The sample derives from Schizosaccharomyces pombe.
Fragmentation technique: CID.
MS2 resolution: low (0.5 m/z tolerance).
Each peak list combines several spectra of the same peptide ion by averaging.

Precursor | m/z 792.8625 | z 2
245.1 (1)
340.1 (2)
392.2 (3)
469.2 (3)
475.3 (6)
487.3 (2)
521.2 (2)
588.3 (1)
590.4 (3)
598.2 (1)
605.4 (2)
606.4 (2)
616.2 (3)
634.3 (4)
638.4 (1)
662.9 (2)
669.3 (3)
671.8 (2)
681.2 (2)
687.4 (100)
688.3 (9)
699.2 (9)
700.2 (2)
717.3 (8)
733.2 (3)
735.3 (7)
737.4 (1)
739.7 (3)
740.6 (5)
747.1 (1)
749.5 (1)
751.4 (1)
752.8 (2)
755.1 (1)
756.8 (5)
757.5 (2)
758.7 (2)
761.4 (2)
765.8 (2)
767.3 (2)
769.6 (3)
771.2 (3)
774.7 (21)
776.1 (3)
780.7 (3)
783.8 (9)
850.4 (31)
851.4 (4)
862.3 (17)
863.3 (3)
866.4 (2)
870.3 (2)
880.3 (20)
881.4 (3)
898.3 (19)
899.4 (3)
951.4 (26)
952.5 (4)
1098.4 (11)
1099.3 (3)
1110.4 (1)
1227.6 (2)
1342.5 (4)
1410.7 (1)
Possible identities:
* EIDEFTYPDGSGVR: 0.99
Mods: none
Elemental formula: C69H101N17O26
Matched intensity: 70%
Source protein: Probable catechol O-methyltransferase 1 (SPBC119.03, O42898)
Residues: 40-53
Stretches of unproven order: E1-I2, G10-R14
Assignments: 687.4: y7, 850.4: y8, 951.4: y9, 880.3: b7-18, 898.3: b7, 1098.4: y10, 688.3: y7 iso1, 783.8: prec-18^2, 717.3: b6-18, 735.3: b6, 475.3: y5, 851.4: y8 iso1, 634.3: b5, 952.5: y9 iso1, 1342.5: y12, 669.3: y7-18, 899.4: b7 iso1, 616.2: b5-18, 881.4: b7-18 iso1, 590.4: y6, 1099.3: y10 iso1, 469.2: b4-18, 671.8: y12^2, 1227.6: y11